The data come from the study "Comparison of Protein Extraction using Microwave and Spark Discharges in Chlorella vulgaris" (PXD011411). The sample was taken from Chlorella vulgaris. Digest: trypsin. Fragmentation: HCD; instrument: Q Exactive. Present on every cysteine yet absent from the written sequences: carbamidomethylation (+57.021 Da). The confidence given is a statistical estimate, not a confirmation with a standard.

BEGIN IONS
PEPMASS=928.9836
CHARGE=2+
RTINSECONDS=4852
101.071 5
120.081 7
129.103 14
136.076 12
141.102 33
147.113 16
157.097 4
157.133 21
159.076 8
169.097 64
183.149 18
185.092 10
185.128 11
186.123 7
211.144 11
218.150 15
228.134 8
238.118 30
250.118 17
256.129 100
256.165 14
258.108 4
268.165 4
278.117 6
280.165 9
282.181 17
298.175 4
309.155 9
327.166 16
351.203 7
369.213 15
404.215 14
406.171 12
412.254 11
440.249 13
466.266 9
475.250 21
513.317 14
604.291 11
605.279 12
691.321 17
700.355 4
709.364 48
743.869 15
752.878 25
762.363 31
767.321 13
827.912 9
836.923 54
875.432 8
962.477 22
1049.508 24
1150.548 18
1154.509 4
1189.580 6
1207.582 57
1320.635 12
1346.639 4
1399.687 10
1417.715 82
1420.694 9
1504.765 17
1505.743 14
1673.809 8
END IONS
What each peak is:
internal PAS	256.13
y15	1417.72
internal PA	169.10
y13	1207.58
y18^2	836.92
y15^2	709.36
internal PA-CO	141.10
y8	762.36
internal PAS-H2O	238.12
y16^2	752.88
y11	1049.51
y10	962.48
a2	157.13
y5	475.25
internal LP-CO	183.15
y12	1150.55
b3	282.18
y7	691.32
y1	147.11
internal LPAS	369.21
y16-H2O^2	743.87
y2	218.15
y4	404.22
y1-H2O	129.10
b5	440.25
b2	185.13
internal LP	211.14
a5	412.25
y6	604.29
internal SP	185.09
internal PASPL	466.27
y18-H2O^2	827.91
internal SPL-H2O	280.17
internal AS	159.08
y13-H2O	1189.58
internal EAG	258.11
internal SPL	298.18
internal PLG	268.17
internal SP-CO	157.10
y15-H2O^2	700.36
Proposed peptides:
#1 ALPASPLGTSSIASEAGEAK	99%
PTMs: none
Chemical formula: C79H133N21O30
Calculated mass: 1855.9527 Da
Mass error: -0.0 ppm
Species: Chlorella vulgaris